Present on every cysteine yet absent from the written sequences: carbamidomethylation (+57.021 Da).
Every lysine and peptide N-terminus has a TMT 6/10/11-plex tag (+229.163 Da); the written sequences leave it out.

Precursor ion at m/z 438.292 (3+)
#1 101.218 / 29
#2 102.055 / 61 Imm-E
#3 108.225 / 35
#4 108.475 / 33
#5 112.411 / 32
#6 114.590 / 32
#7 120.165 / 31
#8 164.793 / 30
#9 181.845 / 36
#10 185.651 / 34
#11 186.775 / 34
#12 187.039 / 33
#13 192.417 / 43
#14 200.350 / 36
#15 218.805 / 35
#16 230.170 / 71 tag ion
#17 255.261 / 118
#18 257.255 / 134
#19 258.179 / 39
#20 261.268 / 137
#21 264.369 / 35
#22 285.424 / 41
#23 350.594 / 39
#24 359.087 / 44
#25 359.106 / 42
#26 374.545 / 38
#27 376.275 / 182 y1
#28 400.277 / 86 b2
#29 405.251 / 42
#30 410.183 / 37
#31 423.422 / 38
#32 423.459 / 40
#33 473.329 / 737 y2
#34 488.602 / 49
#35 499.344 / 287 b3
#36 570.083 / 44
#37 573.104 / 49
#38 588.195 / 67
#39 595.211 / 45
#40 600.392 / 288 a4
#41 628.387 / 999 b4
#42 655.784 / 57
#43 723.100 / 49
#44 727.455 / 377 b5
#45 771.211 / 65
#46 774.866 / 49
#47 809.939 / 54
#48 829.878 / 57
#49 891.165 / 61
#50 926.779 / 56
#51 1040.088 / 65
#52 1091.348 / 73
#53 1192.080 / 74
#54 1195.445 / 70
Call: IGVEVLPK, probability 99%
PTMs: only the fixed ones; Molecular formula: C56[13C]8H111N11[15N]2O15; Calculated mass: 1311.8532 Da; Intensity explained: 58%; Protein: Adenosylhomocysteinase (MGAL_10B091492, A0A8B6DSL8); Measured neutral mass: 1311.854 Da

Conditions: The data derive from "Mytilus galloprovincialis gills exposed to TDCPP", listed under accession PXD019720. The sample originates from Mytilus galloprovincialis. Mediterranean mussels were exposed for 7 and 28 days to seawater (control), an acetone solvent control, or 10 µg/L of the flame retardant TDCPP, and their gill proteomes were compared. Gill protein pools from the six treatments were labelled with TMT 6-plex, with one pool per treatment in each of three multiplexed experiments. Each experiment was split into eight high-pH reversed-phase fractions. Conditions of this sample: run type: fraction series; material: gills; mixed conditions: control, solvent control (acetone) and TDCPP 10 µg/L at 7 and 28 days; extract: high pH reversed-phase peptide fraction; fraction: fraction 6. Proteolysis: trypsin. Acquisition was done on LTQ Orbitrap Elite.